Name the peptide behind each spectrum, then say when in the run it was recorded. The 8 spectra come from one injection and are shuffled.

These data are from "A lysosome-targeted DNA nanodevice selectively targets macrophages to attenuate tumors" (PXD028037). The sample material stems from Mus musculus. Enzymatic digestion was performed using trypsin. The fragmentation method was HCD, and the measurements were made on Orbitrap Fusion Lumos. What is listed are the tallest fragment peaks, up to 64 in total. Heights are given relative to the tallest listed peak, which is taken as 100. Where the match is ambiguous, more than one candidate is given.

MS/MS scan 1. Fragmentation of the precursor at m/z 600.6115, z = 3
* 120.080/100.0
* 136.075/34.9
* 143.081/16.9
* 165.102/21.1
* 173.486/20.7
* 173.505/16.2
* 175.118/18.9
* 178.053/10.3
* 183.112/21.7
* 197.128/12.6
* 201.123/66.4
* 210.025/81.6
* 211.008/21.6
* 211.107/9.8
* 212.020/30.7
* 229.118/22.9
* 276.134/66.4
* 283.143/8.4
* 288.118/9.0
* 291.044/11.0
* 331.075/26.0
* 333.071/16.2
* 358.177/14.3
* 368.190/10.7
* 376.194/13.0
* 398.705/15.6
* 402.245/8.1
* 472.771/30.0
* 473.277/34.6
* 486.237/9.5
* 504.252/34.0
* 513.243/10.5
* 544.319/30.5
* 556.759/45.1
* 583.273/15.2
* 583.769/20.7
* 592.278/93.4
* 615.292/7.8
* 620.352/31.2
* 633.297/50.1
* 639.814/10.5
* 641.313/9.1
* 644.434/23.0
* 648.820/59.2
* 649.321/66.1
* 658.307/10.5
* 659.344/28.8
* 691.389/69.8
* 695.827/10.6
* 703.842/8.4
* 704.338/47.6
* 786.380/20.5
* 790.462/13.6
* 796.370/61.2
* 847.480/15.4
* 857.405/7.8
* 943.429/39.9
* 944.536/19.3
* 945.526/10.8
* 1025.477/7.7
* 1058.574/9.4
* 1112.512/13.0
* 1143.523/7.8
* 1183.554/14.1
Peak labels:
175.118 → y1 +R
376.194 → y3 +NS
504.252 → y4 +Q
633.297 → y5 +E
796.370 → y6 +Y
943.429 → y7 +F
143.081 → b2 +AA
658.307 → b7
857.405 → b9 +AQ
358.177 → y3-H2O
486.237 → y4-H2O
615.292 → y5-H2O
288.118 → int SEA
120.080 → imm(F)
136.075 → imm(Y)
Top hit: AAVSEAEAQFYEQNSR
P(correct): 0.99
Probably co-isolated: EVFQIASNDHDAAINR/3 at m/z 600.63, with b2 229.118, y3 402.245, y5 544.319, y6 659.344, y9 1025.477, y10 1112.512, y11 1183.554
Retention time: 78.1 min

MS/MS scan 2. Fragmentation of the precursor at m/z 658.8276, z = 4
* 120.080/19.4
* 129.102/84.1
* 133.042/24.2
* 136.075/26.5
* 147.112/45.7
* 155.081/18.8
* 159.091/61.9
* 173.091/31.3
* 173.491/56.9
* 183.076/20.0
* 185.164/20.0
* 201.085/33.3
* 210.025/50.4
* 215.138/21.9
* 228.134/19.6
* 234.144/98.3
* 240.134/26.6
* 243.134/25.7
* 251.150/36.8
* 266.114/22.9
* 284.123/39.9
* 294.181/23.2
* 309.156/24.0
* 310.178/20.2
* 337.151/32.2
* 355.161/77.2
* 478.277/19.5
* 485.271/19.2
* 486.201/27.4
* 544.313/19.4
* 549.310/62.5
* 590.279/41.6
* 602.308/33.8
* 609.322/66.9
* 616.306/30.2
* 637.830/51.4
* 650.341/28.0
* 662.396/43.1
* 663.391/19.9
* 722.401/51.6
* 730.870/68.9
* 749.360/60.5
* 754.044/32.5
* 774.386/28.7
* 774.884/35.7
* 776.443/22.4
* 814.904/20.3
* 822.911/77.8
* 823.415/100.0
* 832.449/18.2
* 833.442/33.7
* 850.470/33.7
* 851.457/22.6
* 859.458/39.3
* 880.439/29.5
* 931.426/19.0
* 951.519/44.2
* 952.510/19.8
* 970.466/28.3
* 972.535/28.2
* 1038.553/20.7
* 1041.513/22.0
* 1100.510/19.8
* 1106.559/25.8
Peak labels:
147.112 → y1 +K
234.144 → y2 +S
590.279 → y6
859.458 → y8 +LR
972.535 → y9 +I
609.322 → y11 2+ +NM
637.830 → y12 2+ +G
730.870 → y13 2+ +W
774.386 → y14 2+ +S
822.911 → y15 2+ +P
754.044 → y20 3+
201.085 → b2 +EA
129.102 → y1-H2O
183.076 → b2-H2O
284.123 → b3-H2O
355.161 → b4-H2O
486.201 → b5-H2O
970.466 → b9-H2O
173.091 → a2
485.271 → int LEKN
159.091 → imm(W)
774.884 → y14 2+ iso1
823.415 → y15 2+ iso1
Top hit: EATAMLEKNPSWGNMILRPGSDSK
P(correct): 0.99
Probably co-isolated: IHNLALNC[Carbamidomethyl]STQLADLYK/3 at m/z 658.68, with b2 251.150, y2 310.178, b4 478.277, b5 549.310, b6 662.396, b7 776.443, y7 850.470, y8 951.519
Retention time: 113.1 min

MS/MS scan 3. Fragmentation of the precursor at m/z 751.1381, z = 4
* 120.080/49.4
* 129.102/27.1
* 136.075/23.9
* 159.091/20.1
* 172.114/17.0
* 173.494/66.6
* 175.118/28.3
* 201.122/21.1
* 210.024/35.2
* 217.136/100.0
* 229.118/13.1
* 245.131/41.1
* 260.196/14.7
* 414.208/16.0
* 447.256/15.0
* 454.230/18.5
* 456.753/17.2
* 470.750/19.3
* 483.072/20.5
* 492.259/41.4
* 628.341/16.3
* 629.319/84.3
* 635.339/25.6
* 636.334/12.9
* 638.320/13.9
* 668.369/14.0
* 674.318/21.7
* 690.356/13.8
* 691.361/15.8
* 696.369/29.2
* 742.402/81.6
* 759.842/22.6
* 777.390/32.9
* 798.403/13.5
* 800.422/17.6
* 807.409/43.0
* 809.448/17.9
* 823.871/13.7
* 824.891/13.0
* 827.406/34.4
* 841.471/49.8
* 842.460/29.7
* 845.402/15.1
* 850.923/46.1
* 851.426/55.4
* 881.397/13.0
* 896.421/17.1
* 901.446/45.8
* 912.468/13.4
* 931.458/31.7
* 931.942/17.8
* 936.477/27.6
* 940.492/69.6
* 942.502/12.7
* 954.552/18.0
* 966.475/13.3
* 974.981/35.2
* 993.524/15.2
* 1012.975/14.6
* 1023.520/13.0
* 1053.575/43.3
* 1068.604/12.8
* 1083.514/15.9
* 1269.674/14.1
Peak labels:
175.118 → y1 +R
492.259 → y4 +SMV
629.319 → y5 +H
742.402 → y6 +I
841.471 → y7 +V
954.552 → y8 +L
1068.604 → y9 +N
1269.674 → y11 +SN
635.339 → y11 2+
807.409 → y15 2+
850.923 → y16 2+ +S
901.446 → y17 2+ +T
974.981 → y18 2+ +F
245.131 → b2 +MI
827.406 → b8
414.208 → b8 2+
940.492 → b9 +I
470.750 → b9 2+
1053.575 → b10 +I
798.403 → y15-H2O 2+
966.475 → y18-NH3 2+
217.136 → a2
201.122 → int DI-CO
229.118 → int DI
454.230 → int PQDI
120.080 → imm(F)
851.426 → y16 2+ iso1
Top hit: MIGGKPQDIIFTSGGTESNNLVIHSMVR
P(correct): 0.99
Retention time: 130.1 min

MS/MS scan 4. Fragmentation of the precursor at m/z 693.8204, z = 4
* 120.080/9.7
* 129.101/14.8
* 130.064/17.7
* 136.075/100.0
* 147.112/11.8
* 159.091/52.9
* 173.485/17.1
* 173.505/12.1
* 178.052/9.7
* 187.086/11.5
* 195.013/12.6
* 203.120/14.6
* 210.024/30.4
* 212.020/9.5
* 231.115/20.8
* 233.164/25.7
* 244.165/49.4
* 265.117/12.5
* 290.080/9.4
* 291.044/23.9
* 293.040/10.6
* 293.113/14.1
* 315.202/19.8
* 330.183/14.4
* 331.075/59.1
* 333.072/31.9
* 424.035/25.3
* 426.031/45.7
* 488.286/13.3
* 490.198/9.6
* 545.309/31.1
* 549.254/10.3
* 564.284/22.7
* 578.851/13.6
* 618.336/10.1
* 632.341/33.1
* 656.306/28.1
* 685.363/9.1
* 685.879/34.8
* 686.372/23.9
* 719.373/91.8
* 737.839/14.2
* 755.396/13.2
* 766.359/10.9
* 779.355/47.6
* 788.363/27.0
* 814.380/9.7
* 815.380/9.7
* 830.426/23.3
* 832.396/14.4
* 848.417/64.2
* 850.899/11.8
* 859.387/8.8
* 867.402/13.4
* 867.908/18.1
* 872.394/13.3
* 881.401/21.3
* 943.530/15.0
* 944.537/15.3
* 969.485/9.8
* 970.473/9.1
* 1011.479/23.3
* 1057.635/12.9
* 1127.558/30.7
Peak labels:
147.112 → y1 +K
244.165 → y2 +P
488.286 → y4 +PF
545.309 → y5 +G
632.341 → y6 +S
719.373 → y7 +S
848.417 → y8 +E
1011.479 → y9 +Y
490.198 → b4
832.396 → b7 +VKD
549.254 → b9 2+ +QH
656.306 → b11 2+ +VD
737.839 → b12 2+ +Y
788.363 → b13 2+ +T
881.401 → b14 2+ +W
129.101 → y1-H2O
814.380 → b7-H2O
779.355 → b13-H2O 2+
872.394 → b14-H2O 2+
265.117 → int YT
290.080 → int C[Carbamidomethyl]E
293.113 → int YE
120.080 → imm(F)
136.075 → imm(Y)
159.091 → imm(W)
815.380 → b7-H2O iso1
Top hit: LSC[Carbamidomethyl]EVKDQHVDYTWYESSGPFPK
P(correct): 0.99
Retention time: 105.7 min

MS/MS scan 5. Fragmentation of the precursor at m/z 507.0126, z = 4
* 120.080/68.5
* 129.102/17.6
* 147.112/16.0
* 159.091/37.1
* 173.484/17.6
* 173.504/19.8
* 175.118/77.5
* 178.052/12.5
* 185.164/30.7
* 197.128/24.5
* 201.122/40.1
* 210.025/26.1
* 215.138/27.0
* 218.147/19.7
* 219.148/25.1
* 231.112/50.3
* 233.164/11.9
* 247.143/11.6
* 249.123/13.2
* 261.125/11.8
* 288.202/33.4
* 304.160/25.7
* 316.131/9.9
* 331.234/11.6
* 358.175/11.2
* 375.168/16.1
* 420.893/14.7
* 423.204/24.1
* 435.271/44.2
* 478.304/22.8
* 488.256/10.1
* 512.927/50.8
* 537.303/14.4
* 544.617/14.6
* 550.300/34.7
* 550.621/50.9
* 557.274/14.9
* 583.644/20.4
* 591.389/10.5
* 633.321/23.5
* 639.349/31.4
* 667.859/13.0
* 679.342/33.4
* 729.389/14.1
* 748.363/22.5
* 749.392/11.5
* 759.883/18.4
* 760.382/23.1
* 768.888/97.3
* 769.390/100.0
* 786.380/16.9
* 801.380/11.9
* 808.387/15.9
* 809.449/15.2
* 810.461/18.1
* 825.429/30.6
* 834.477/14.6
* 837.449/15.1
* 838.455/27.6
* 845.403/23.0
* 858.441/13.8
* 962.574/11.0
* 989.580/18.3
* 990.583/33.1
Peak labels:
175.118 → y1 +R
288.202 → y2 +I
435.271 → y3 +F
550.300 → y4 +D
679.342 → y5 +E
808.387 → y6 +E
667.859 → y10 2+
768.888 → y12 2+ +SD
512.927 → y12 3+
825.429 → y13 2+ +I
550.621 → y13 3+
583.644 → y14 3+ +V
759.883 → y12-H2O 2+
358.175 → b3-H2O
249.123 → a2
120.080 → imm(F)
760.382 → y12-H2O 2+ iso1
769.390 → y12 2+ iso1
Top hit: EFVISDRKELEEDFIR
P(correct): 0.99
Retention time: 113.5 min

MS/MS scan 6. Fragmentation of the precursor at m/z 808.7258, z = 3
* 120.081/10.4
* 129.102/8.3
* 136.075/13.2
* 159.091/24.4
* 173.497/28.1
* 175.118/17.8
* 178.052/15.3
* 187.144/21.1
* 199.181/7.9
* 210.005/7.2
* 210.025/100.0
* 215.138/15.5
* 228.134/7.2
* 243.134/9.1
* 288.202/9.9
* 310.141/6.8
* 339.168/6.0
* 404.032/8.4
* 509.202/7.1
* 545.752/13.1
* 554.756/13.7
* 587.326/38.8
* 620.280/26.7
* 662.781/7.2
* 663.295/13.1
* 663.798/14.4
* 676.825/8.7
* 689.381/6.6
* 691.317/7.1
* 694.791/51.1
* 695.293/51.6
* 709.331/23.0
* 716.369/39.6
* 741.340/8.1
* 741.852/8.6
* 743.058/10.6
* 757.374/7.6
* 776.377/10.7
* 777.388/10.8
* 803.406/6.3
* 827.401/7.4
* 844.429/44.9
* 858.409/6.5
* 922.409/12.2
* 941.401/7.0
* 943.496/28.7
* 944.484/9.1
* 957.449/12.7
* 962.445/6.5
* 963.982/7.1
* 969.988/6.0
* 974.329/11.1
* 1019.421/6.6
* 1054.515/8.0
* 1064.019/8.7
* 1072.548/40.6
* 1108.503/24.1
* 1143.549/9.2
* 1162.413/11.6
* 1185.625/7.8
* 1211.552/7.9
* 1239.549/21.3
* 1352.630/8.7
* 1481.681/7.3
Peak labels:
175.118 → y1 +R
288.202 → y2 +L
587.326 → y5 +GQN
716.369 → y6 +E
844.429 → y7 +Q
943.496 → y8 +V
1072.548 → y9 +E
1185.625 → y10 +I
709.331 → b5
1108.503 → b9
554.756 → b9 2+
1239.549 → b10 +M
620.280 → b10 2+
1352.630 → b11 +I
676.825 → b11 2+
1481.681 → b12 +E
741.340 → b12 2+
827.401 → y7-NH3
757.374 → y13-H2O 2+
691.317 → b5-H2O
962.445 → b8-H2O
545.752 → b9-H2O 2+
1211.552 → a10
215.138 → int IE-CO
228.134 → int VQ
243.134 → int IE
120.081 → imm(F)
Top hit: EFRFEPSSQMIEVQEGQNLR
P(correct): 0.99
Retention time: 118.4 min

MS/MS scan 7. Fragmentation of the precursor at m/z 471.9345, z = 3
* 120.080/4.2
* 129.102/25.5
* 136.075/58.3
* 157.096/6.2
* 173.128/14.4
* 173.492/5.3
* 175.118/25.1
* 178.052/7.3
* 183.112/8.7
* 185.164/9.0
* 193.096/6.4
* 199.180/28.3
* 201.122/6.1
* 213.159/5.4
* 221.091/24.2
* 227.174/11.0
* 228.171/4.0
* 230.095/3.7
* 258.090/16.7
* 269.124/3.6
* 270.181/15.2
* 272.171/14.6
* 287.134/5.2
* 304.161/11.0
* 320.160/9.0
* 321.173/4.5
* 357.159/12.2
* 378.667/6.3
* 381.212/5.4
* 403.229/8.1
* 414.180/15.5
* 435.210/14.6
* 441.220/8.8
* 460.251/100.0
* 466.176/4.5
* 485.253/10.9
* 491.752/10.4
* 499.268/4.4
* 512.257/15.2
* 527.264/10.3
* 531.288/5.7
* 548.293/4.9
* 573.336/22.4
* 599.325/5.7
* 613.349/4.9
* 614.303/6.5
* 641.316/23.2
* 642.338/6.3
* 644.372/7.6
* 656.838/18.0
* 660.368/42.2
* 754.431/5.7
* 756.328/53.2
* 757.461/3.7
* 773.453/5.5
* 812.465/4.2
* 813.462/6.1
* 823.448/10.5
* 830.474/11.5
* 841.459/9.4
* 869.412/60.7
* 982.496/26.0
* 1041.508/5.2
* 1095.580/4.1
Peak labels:
175.118 → y1 +R
304.161 → y2 +E
403.229 → y3 +V
460.251 → y4 +G
573.336 → y5 +I
660.368 → y6 +S
773.453 → y7 +L
830.474 → y8 +G
228.171 → b2 +KV
485.253 → b4 +PC[Carbamidomethyl]
321.173 → b6 2+ +VG
754.431 → b7 +L
841.459 → b8 +S
287.134 → y2-NH3
812.465 → y8-H2O
823.448 → b8-H2O
813.462 → a8
270.181 → int VGL
357.159 → int VPC[Carbamidomethyl]
414.180 → int PC[Carbamidomethyl]VG
527.264 → int PC[Carbamidomethyl]VGL
Top hit: KVPC[Carbamidomethyl]VGLSIGVER
P(correct): 0.99
Probably co-isolated: YGVIILDEAHER/3 at m/z 472.25, with b2 221.091, b3 320.160, y3 441.220, y4 512.257, y6 756.328, y7 869.412, y8 982.496, y9 1095.580
Retention time: 93.4 min

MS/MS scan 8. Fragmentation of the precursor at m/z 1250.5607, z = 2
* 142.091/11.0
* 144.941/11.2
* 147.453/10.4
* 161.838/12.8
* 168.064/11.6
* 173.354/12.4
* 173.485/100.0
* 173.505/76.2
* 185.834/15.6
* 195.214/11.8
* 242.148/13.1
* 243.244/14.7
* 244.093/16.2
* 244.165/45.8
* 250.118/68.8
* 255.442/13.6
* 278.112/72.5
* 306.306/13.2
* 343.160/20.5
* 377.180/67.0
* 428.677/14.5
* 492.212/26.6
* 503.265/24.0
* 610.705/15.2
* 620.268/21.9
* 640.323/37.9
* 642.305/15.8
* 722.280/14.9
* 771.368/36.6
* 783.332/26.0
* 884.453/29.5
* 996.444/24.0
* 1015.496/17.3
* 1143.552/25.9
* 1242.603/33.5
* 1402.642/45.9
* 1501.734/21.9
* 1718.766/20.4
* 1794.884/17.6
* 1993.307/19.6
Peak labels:
244.165 → y2 +PK
503.265 → y4 +MQ
640.323 → y5 +H
771.368 → y6 +M
884.453 → y7 +L
1015.496 → y8 +M
1143.552 → y9 +Q
1242.603 → y10 +V
1402.642 → y11 +C[Carbamidomethyl]
1501.734 → y12 +V
278.112 → b2 +NY
377.180 → b3 +V
492.212 → b4 +D
620.268 → b5 +Q
783.332 → b6 +Y
996.444 → y16-NH3 2+
250.118 → a2
244.093 → int DQ
343.160 → int VDQ
Top hit: NYVDQYSEVC[Carbamidomethyl]VQMLMHMQPK
P(correct): 0.99
Retention time: 149.5 min